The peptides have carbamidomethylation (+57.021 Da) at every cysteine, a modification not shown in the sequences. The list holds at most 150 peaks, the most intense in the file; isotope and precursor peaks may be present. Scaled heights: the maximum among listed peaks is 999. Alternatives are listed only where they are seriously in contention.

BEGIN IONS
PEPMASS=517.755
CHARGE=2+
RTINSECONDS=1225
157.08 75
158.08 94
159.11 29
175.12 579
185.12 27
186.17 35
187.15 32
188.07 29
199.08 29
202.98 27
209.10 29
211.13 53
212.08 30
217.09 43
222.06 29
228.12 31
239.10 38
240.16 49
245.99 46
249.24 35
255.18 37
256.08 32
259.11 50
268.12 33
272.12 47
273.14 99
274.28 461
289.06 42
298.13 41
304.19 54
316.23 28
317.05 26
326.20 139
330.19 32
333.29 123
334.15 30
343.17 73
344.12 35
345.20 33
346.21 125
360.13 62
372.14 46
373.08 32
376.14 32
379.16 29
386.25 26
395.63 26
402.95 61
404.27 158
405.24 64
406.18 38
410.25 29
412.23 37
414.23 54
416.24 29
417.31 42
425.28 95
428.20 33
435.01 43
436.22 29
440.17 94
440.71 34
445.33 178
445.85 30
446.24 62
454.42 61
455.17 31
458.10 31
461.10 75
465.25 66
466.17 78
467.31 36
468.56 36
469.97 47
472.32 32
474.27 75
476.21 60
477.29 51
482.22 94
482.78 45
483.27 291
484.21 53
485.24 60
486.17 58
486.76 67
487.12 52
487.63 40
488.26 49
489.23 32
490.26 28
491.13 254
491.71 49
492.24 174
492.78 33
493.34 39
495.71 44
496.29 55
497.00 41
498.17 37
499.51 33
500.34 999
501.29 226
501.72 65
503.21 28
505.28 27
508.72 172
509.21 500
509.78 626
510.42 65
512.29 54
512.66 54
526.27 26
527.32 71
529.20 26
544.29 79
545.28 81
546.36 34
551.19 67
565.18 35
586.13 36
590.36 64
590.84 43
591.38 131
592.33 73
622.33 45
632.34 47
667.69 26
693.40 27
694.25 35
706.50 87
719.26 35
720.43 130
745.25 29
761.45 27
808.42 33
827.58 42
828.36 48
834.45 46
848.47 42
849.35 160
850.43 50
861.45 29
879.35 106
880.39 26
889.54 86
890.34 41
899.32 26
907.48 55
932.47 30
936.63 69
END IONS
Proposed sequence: VSEEVSASAR - very high, 99%
Modified residues: none; Molecular formula: C41H71N13O18; Theoretical neutral mass: 1033.5040 Da; Intensity explained: 18%; Bond coverage: 6 of 9; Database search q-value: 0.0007; Protein match: Methyl-accepting transducer domain-containing protein (AB1Y20_023553, A0AB34JGK6); Position in protein: 1074-1083; Protein's organism: Prymnesium parvum
Interpreted peaks: 175.12 y1+ | 509.21 parent-H2O++ | 491.13 y5+ | 445.33 b4+ | 404.27 y4+ | 333.29 y3+ | 158.08 y1-NH3+ | 544.29 b5+ | 590.36 y6+ | 848.47 y8+ | 298.13 b3-H2O+

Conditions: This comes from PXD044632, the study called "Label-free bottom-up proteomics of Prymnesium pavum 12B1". The sample was sourced from Prymnesium parvum. Recorded for this sample: strain: 12B1; material: lyophilized cell pellet; extract: tryptic peptides (urea/SDS lysate). Digestion protease: trypsin. Run on Orbitrap Fusion, fragmented with CID. MS2 resolution: low (0.5 m/z tolerance).